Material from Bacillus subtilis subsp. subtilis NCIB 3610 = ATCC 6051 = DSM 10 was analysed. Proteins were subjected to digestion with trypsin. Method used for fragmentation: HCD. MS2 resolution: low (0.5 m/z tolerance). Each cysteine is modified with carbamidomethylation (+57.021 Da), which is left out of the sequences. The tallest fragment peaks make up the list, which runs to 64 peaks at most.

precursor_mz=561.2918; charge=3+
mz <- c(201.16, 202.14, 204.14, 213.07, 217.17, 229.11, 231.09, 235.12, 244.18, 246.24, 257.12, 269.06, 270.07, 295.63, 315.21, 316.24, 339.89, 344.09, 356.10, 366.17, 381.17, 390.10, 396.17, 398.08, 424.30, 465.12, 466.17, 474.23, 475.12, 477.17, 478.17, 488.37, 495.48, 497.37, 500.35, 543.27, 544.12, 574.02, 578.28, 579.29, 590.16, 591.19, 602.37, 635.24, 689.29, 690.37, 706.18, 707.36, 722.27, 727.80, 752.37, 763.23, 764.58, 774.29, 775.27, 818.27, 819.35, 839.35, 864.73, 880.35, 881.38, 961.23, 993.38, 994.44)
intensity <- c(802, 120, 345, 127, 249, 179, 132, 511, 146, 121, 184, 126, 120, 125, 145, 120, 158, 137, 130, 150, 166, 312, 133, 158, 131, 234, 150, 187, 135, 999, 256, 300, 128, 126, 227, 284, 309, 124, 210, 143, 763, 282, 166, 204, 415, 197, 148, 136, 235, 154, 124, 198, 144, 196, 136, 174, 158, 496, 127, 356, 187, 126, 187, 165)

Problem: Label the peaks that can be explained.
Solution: 204.14 = y2, 390.10 = y4, 477.17 = y5, 590.16 = y6, 295.63 = y6(2+), 689.29 = y7, 818.27 = y8, 235.12 = b2, 366.17 = b3, 465.12 = b4, 578.28 = b5, 635.24 = b6, 763.23 = b8, 993.38 = b10, 497.37 = b10(2+), 488.37 = b10-H2O(2+) or y10(2+), 478.17 = y5 iso1, 591.19 = y6 iso1, 690.37 = y7 iso1

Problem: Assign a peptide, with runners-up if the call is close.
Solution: PHMVIGAGTEVISGEGK [0.99]

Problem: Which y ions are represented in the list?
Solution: y2, y4, y5, y6, y7 and y8.

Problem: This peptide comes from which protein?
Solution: Urease subunit alpha (ureC, P77837), residues 111 to 127.

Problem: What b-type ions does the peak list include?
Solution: b2, b3, b4, b5, b6, b8 and b10.